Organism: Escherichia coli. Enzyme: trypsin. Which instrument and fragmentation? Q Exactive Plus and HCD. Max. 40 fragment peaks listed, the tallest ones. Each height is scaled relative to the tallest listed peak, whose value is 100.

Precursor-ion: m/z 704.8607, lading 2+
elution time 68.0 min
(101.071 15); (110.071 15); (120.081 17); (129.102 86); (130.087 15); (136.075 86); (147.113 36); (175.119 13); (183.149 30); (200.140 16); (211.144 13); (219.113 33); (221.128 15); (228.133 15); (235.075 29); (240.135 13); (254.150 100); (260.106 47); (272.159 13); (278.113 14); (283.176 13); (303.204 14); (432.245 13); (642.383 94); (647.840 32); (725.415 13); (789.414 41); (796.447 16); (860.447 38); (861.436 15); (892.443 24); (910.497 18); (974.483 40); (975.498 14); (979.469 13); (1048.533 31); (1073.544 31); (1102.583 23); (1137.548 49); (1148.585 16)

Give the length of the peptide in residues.
Residue count: 13.

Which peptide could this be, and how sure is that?
1) ASIYNAM(+15.99)PLEGVK, 0.99

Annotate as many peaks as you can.
254.150 b3-H2O, 642.383 y6, 129.102 y1-H2O, 136.075 Imm-Y, 1137.548 y10, 789.414 y7, 974.483 y9, 860.447 y8, 147.113 y1, 183.149 int PL-CO, 910.497 y9-CH4SO, 130.087 y1-NH3, 303.204 y3, 278.113 int YN, 432.245 y4, 725.415 y7-CH4SO, 211.144 int PL, 272.159 b3

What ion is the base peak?
The annotation at m/z 254.150 is b3-H2O, which stands for the first 3 residues (ASI), charge 1+ after loss of water.

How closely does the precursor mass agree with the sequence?
Calculated m/z: 704.8607; error: 0.0 ppm.

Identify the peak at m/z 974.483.
The ion observed at m/z 974.483 is y9. It represents the last 9 residues (NAMPLEGVK), charge 1+.